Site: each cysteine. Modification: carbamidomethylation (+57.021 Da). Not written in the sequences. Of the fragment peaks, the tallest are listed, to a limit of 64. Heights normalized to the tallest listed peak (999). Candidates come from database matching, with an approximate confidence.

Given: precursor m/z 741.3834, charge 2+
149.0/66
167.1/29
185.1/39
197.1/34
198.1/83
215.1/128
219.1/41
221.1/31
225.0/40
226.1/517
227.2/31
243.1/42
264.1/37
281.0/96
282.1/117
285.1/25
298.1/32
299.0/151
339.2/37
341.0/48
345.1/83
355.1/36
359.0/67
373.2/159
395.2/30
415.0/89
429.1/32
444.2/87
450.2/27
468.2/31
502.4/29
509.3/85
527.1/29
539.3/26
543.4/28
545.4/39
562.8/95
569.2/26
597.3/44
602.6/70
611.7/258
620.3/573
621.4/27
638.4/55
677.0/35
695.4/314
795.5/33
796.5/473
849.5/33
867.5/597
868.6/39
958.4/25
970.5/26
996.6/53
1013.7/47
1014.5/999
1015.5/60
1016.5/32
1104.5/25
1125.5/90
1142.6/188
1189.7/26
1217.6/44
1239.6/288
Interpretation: ELPQFATGENLPR(+10) 99%
Theoretical neutral mass: 1480.7550 Da; Mass error: -1.8 ppm; Intensity explained: 64%; Bond coverage: 12 of 12; Taxon: Homo sapiens
Interpreted peaks: 167.1 y1-H2O, 185.1 y1, 215.1 a2, 243.1 b2, 264.1 y2-H2O, 282.1 y2, 395.2 y3, 450.2 b4-H2O, 468.2 b4, 509.3 y4, 562.8 y10-H2O++, 597.3 b5-H2O, 620.3 y11++ or y5-H2O, 638.4 y5, 677.0 y12++, 695.4 y6, 796.5 y7, 849.5 y8-H2O, 867.5 y8, 868.6 y8 isotope, 996.6 y9-H2O, 1014.5 y9, 1015.5 y9 isotope, 1125.5 y10-NH3, 1142.6 y10, 1239.6 y11

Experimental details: The sample material stems from Homo sapiens. The sample: strain: HEK293 Flp-In T-REx; material: whole cell lysate; medium: SILAC DMEM high glucose with 10% dialyzed FBS; time: 72 h after siRNA transfection; silac mix: TRABD siRNA versus non-targeting siRNA. Digestion of the proteins employed trypsin. The instrument in this experiment was Orbitrap Ascend; ions were fragmented by HCD. MS2 resolution: low (0.5 m/z tolerance).